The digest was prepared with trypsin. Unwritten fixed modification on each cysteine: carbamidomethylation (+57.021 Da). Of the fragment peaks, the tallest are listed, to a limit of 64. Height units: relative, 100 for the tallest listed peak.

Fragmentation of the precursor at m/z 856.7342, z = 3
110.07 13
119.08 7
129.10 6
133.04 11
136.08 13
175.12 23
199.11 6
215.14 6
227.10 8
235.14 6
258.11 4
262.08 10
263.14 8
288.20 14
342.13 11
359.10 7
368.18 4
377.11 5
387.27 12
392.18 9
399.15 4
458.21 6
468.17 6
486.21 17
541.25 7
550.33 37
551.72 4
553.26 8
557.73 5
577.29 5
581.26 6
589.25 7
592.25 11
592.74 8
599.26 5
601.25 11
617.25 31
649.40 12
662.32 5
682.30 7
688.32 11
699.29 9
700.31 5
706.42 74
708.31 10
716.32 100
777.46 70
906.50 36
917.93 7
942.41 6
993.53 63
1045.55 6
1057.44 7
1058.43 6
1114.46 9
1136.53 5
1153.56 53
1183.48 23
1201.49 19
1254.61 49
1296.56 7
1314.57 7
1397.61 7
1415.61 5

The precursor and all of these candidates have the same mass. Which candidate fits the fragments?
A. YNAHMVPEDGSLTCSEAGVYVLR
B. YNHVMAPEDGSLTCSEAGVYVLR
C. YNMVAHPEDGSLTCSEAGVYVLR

A = YNAHMVPEDGSLTCSEAGVYVLR. In terms of matched b and y ions, the counts are 24 for A, 22 for B and 22 for C.

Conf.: almost certain, 99%
Ions assigned:
b6	716.32
y6	706.42
y7	777.46
y9	993.53
y10	1153.56
y11	1254.61
y4	550.33
y8	906.50
b5	617.25
b11-H2O	1183.48
y1	175.12
b11	1201.49
b4	486.21
y2	288.20
immonium H	110.07
immonium Y	136.08
y3	387.27
y5	649.40
a6	688.32
b11²⁺	601.25
immonium C(cam)	133.04
b11-H2O²⁺	592.25
int PED	342.13
int TC	262.08
b13²⁺	708.31
b10	1114.46
b6-NH3	699.29
int VY	263.14
b11-NH3²⁺	592.74
int PE	227.10
b12	1314.57
a5	589.25
b9	1057.44
y17-H2O²⁺	917.93
b13-H2O	1397.61
b12-H2O	1296.56
int CSE-H2O	359.10
int LT	215.14
int PE-CO	199.11
int VY-CO	235.14
a4	458.21
b8	942.41
b10²⁺	557.73
int CSE	377.11
y10²⁺	577.29
b13	1415.61
y10-NH3	1136.53
int EAG	258.11
int PEDG	399.15
int HMV	368.18